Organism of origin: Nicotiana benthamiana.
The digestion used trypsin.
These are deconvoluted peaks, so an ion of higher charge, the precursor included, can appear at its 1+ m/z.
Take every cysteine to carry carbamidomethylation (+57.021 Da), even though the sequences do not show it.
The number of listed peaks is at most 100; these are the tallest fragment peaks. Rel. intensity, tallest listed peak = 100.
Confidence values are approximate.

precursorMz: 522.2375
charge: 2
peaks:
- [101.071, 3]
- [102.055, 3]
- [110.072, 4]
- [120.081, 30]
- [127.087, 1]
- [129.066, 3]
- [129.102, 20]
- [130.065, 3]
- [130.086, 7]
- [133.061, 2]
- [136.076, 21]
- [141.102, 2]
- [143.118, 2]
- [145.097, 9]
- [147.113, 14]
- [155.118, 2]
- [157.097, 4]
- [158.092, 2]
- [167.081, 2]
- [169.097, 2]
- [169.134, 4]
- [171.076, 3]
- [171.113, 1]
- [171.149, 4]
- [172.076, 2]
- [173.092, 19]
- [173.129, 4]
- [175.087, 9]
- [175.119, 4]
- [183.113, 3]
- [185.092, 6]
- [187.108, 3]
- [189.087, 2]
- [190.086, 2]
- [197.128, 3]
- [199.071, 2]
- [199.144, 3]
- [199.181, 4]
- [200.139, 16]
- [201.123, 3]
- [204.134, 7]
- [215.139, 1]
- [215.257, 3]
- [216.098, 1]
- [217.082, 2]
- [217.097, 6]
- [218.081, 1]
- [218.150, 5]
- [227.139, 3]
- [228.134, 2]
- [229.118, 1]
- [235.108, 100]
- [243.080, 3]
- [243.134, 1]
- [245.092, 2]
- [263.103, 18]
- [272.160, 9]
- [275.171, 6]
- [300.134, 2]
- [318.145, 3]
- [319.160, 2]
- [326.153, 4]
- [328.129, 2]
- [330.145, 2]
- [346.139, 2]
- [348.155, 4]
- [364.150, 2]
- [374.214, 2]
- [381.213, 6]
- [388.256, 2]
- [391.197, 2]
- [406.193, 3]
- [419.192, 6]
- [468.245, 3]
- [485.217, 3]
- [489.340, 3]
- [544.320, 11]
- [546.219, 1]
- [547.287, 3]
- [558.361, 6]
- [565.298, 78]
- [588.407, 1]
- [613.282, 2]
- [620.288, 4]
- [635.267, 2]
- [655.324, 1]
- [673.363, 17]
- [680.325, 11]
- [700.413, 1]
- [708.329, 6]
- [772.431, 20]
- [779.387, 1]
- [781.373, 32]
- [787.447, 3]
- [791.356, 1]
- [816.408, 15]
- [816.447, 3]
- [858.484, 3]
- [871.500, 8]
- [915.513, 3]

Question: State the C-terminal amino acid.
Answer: K, lysine.

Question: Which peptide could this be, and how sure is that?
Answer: DFTDPSYAK - 0.99

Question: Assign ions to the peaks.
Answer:
- 120.081: F immonium
- 129.102: y1-H2O
- 130.086: y1-NH3
- 136.076: Y immonium
- 147.113: y1
- 157.097: int(PS-CO)
- 167.081: int(PS-H2O)
- 185.092: int(PS)
- 189.087: int(TD-CO)
- 199.071: int(TD-H2O)
- 200.139: y2-H2O
- 201.123: y2-NH3
- 217.082: int(TD)
- 218.150: y2
- 235.108: a2
- 245.092: b2-H2O
- 263.103: b2
- 330.145: int(PSY-H2O)
- 346.139: b3-H2O
- 348.155: int(PSY)
- 364.150: b3
- 381.213: y3
- 419.192: int(PSYA)
- 468.245: y4
- 547.287: y5-H2O
- 565.298: y5
- 680.325: y6
- 781.373: y7